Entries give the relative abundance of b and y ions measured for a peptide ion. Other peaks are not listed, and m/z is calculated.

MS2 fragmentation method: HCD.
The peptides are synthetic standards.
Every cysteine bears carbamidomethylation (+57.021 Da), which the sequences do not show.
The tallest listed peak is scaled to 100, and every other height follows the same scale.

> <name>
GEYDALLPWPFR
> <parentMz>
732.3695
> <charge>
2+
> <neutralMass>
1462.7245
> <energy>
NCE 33
702.372|100.0 [y5]
815.456|37.0 [y6]
928.540|23.9 [y7]
419.240|15.4 [y3]
999.577|14.8 [y8]
1114.604|13.8 [y9]
350.135|13.4 [b3]
187.071|11.3 [b2]
175.119|8.2 [y1]
536.199|5.9 [b5]
1277.668|5.1 [y10]
605.319|4.5 [y4]
465.162|4.2 [b4]
649.283|4.2 [b6]
762.367|1.1 [b7]
322.187|0.9 [y2]
$$$$

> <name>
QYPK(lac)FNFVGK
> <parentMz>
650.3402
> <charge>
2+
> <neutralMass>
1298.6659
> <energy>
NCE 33
1008.551|100.0 [y8]
504.779|96.2 [y8++]
204.134|64.9 [y2]
711.382|42.5 [y6]
147.113|35.6 [y1]
911.499|24.6 [y7]
564.314|19.5 [y5]
303.203|17.9 [y3]
292.129|13.7 [b2]
450.271|10.8 [y4]
389.182|3.4 [b3]
586.311|2.8 [y9++]
736.366|1.8 [b5]
1153.568|1.4 [b9]
1171.615|1.3 [y9]
997.478|1.0 [b7]
356.195|0.7 [y6++]
$$$$

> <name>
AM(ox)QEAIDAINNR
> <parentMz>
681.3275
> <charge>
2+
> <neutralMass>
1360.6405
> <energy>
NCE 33
702.353|100.0 [y6]
886.474|98.1 [y8]
1143.575|71.4 [y10]
587.326|70.8 [y5]
1015.517|66.6 [y9]
815.437|62.6 [y7]
219.080|39.7 [b2]
403.205|30.5 [y3]
175.119|23.9 [y1]
347.138|21.5 [b3]
516.289|18.5 [y4]
476.181|18.1 [b4]
547.218|10.1 [b5]
289.162|4.3 [y2]
$$$$

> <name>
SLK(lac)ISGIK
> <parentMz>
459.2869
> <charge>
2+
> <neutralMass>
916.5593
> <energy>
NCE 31
717.451|100.0 [y6]
517.334|51.8 [y5]
404.250|32.7 [y4]
201.123|26.3 [b2]
147.113|22.9 [y1]
401.239|20.3 [b3]
359.229|16.0 [y6++]
317.218|10.2 [y3]
415.771|9.3 [y7++]
260.197|2.8 [y2]
830.535|2.8 [y7]
386.234|1.9 [b7++]
514.324|1.6 [b4]
601.356|1.2 [b5]
658.377|0.9 [b6]
329.692|0.2 [b6++]
$$$$

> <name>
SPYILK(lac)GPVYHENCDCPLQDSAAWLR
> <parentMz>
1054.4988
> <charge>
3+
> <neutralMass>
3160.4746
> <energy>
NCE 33
348.155|100.0 [b3]
703.389|54.7 [y6]
1156.611|41.8 [y10]
175.119|39.8 [y1]
461.239|38.9 [b4]
185.092|33.4 [b2]
818.416|24.3 [y7]
946.474|17.5 [y8]
474.282|11.9 [y3]
288.203|11.6 [y2]
574.324|10.8 [b5]
1059.558|7.9 [y9]
545.319|7.4 [y4]
$$$$

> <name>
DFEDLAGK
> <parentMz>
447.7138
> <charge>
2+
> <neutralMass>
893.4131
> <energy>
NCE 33
632.325|100.0 [y6]
204.134|92.9 [y2]
275.171|77.6 [y3]
503.282|58.7 [y5]
388.255|50.3 [y4]
147.113|27.9 [y1]
263.103|24.5 [b2]
392.145|8.4 [b3]
507.172|2.9 [b4]
748.315|2.5 [b7]
316.666|2.5 [y6++]
390.200|2.2 [y7++]
779.393|2.1 [y7]
$$$$

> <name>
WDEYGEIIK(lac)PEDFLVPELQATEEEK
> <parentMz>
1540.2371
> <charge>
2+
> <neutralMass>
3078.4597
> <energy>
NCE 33
1173.563|100.0 [y10]
1272.632|13.3 [y11]
635.288|12.1 [y5]
780.284|11.3 [b6]
1873.907|10.3 [y16]
1273.620|8.6 [b21++]
947.468|8.4 [y8]
706.325|8.1 [y6]
$$$$

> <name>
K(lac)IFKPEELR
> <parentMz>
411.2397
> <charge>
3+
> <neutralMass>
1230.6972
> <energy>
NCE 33
643.341|100.0 [y5]
175.119|25.4 [y1]
288.203|21.1 [y2]
417.246|13.2 [y3]
546.288|11.8 [y4]
771.436|10.4 [y6]
322.174|9.7 [y5++]
386.222|9.0 [y6++]
314.207|6.6 [b2]
918.504|3.2 [y7]
461.276|2.6 [b3]
516.298|1.4 [y8++]
295.189|1.0 [b4++]
209.126|0.8 [y3++]
$$$$

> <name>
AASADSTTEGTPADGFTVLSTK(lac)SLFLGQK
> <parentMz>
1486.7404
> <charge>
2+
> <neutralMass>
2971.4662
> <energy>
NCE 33
332.193|100.0 [y3]
592.345|97.8 [y5]
792.461|93.8 [y7]
1293.741|86.6 [y11]
1180.657|84.8 [y10]
445.277|83.0 [y4]
416.178|42.3 [b5]
705.429|38.1 [y6]
992.578|37.5 [y8]
1981.064|32.2 [y18]
1093.625|27.6 [y9]
1392.810|26.4 [y12]
1493.857|25.7 [y13]
230.114|23.5 [b3]
147.113|20.1 [y1]
992.417|18.1 [b11]
301.151|15.9 [b4]
1697.947|15.8 [y15]
503.210|13.9 [b6]
834.348|12.3 [b9]
143.081|12.0 [b2]
275.171|11.2 [y2]
$$$$